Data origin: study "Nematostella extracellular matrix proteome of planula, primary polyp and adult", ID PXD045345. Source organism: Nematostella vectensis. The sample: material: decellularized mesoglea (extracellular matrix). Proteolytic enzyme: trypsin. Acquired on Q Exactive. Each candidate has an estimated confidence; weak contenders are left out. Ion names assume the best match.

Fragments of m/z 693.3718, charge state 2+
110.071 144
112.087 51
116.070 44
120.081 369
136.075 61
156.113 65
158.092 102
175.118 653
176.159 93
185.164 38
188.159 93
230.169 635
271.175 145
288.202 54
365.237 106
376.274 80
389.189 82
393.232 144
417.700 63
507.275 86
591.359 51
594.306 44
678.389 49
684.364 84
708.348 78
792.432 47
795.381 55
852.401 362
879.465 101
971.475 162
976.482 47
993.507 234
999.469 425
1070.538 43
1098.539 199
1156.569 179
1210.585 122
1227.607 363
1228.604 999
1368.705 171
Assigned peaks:
175.118  y_1
288.202  y_2
591.359  y_5
678.389  y_6
792.432  y_7
879.465  y_8
993.507  y_9
393.232  b_1
507.275  b_2
594.306  b_3
708.348  b_4
795.381  b_5
852.401  b_6
999.469  b_7
1098.539  b_8
158.092  y_1-NH3
271.175  y_2-NH3
976.482  y_9-NH3
365.237  a_1
971.475  a_7
1070.538  a_8
684.364  precursor-H2O++
112.087  Imm-R-NH3
120.081  Imm-F
136.075  Imm-Y
230.169  intact tag
Leading candidate: (tmt)-YNSNSGFVLR
How sure: confident
PTMs: a TMT 6/10/11-plex tag on the N-terminus
Formula: C59[13C]4H97N16[15N]O18
Monoisotopic mass: 1384.7302 Da
Mass error: -0.8 ppm
Observed mass: 1384.729 Da